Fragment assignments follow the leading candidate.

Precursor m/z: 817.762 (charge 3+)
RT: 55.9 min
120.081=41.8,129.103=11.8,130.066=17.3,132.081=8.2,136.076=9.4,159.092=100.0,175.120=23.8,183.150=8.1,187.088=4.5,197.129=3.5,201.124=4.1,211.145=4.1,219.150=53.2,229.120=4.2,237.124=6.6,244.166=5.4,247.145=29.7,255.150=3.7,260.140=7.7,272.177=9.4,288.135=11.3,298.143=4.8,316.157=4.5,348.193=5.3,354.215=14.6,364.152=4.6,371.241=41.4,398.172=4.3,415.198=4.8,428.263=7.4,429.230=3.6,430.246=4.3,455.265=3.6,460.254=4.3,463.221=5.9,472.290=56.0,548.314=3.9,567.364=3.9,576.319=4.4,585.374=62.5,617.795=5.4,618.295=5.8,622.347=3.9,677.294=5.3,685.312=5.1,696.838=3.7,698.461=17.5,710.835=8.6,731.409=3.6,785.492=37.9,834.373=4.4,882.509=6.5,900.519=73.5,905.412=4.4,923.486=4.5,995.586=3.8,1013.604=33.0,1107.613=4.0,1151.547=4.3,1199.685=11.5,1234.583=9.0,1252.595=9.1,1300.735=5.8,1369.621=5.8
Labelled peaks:
* 175.120 = y1
* 371.241 = y3
* 472.290 = y4
* 585.374 = y5
* 698.461 = y6
* 785.492 = y7
* 900.519 = y8
* 1013.604 = y9
* 1199.685 = y10
* 1300.735 = y11
* 247.145 = b2
* 348.193 = b3
* 463.221 = b4
* 1151.547 = b10
* 1252.595 = b11
* 354.215 = y3-NH3
* 455.265 = y4-NH3
* 567.364 = y5-H2O
* 882.509 = y8-H2O
* 995.586 = y9-H2O
* 1234.583 = b11-H2O
* 617.795 = b11-H2O++
* 710.835 = b12-H2O++
* 219.150 = a2
* 197.129 = int PV
* 201.124 = int SL
* 229.120 = int DL
* 260.140 = int TW-CO
* 288.135 = int TW
* 364.152 = int FTD
* 415.198 = int WLD
* 120.081 = immonium F
* 159.092 = immonium W
* 618.295 = b11-H2O++ M+1
Peptide call: VFTDLKNM[Oxidation]DATWLDSLLTPVR
Conf.: 99%
Mods: oxidation on M8
Monoisotopic mass: 2450.2515 Da
Bond coverage: 13 of 20
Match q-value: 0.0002
Protein: Interferon regulatory factor 1 (IRF1, P10914)
Protein's organism: Homo sapiens
Observed mass: 2450.264 Da
Order not shown by the fragments: V1-F2, L5-A10, P19-V20

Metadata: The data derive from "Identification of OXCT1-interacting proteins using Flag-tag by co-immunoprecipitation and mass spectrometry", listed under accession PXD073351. Sample species: Homo sapiens. Experimental condition: strain: Huh7; material: cells; extract: Flag immunoprecipitate, in-gel trypsin digest. Protease: trypsin. The instrument was Q Exactive HF-X, and the fragmentation method was HCD.